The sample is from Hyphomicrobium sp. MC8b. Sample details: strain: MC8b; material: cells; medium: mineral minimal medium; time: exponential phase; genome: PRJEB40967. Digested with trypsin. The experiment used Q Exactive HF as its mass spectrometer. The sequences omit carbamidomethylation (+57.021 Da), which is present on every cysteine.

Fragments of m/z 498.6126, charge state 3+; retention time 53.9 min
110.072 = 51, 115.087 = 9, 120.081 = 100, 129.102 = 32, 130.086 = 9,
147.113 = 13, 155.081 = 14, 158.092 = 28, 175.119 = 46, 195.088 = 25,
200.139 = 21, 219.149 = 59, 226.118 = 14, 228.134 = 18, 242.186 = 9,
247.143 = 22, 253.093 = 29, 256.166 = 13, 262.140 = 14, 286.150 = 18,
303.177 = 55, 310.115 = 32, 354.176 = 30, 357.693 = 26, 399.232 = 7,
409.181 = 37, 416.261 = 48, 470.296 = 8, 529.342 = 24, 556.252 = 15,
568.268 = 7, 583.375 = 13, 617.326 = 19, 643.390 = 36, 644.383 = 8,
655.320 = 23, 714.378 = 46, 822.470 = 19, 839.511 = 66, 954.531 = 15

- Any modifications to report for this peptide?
  No, none to report.

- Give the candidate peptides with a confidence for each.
  VFVGHDPVNLIGAR (0.99)

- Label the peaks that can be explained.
  y1 (175.119), y3 (303.177), y4 (416.261), y5 (529.342), y6 (643.390), y8 (839.511), y9 (954.531), b2 (247.143), b6 (655.320), y1-NH3 (158.092), y3-NH3 (286.150), y4-NH3 (399.232), a2 (219.149), int. GH (195.088), int. NL-CO (200.139), int. NL (228.134), int. HD (253.093), int. GHD (310.115), int. VGHD (409.181), imm. H (110.072), imm. F (120.081)

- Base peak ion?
  At m/z 120.081 the ion is imm. F, which denotes the immonium ion of phenylalanine.

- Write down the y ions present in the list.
  y1, y3, y4, y5, y6, y8 and y9.

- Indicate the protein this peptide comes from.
  UDP-N-acetylmuramate--L-alanine ligase (murC, A0A1I7MU28, Hyphomicrobium facile), residues 55 to 68; the same sequence is also encoded elsewhere (other genes: 1).